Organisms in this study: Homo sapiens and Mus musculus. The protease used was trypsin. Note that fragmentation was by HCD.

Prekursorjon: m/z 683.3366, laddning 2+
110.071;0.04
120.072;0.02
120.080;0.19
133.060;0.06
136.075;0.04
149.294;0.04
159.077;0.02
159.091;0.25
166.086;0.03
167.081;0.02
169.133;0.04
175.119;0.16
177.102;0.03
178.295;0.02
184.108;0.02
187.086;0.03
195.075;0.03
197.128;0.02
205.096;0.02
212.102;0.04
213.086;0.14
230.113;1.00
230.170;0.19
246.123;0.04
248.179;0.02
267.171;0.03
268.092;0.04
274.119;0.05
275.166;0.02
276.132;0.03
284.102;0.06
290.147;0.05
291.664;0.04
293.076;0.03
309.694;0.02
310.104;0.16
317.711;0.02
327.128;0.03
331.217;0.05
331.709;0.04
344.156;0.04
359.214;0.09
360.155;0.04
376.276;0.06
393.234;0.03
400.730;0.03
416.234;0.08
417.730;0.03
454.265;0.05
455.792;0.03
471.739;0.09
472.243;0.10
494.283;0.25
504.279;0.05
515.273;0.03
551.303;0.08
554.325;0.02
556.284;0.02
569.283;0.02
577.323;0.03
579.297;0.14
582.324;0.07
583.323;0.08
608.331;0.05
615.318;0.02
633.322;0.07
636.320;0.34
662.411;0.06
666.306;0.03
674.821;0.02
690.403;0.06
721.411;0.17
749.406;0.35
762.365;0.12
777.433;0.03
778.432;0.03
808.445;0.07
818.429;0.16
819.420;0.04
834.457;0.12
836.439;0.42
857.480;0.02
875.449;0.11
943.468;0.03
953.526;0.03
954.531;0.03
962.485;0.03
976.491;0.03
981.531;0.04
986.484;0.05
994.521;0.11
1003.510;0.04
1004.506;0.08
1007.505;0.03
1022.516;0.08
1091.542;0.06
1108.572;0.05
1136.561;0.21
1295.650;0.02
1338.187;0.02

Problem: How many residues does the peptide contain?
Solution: 10 residues long.

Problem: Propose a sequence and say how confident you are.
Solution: [TMT6plex]-EGYGLSWNPN, confident, 99%

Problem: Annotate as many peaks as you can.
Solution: 133.060 -> y1, 230.113 -> y2, 344.156 -> y3, 359.214 -> b1, 416.234 -> b2, 579.297 -> b3, 636.320 -> b4, 749.406 -> b5, 836.439 -> b6, 1022.516 -> b7, 1136.561 -> b8, 212.102 -> y2-H2O, 213.086 -> y2-NH3, 327.128 -> y3-NH3, 818.429 -> b6-H2O, 1004.506 -> b7-H2O, 331.217 -> a1, 551.303 -> a3, 721.411 -> a5, 808.445 -> a6, 994.521 -> a7, 674.821 -> prec-NH3++, 246.123 -> internal SW-CO, 274.119 -> internal SW, 136.075 -> imm. Y, 159.091 -> imm. W, 230.170 -> whole tag

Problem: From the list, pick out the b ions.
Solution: b1, b2, b3, b4, b5, b6, b7 and b8.

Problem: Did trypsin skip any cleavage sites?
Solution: No.

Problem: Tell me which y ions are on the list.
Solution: y1, y2 and y3.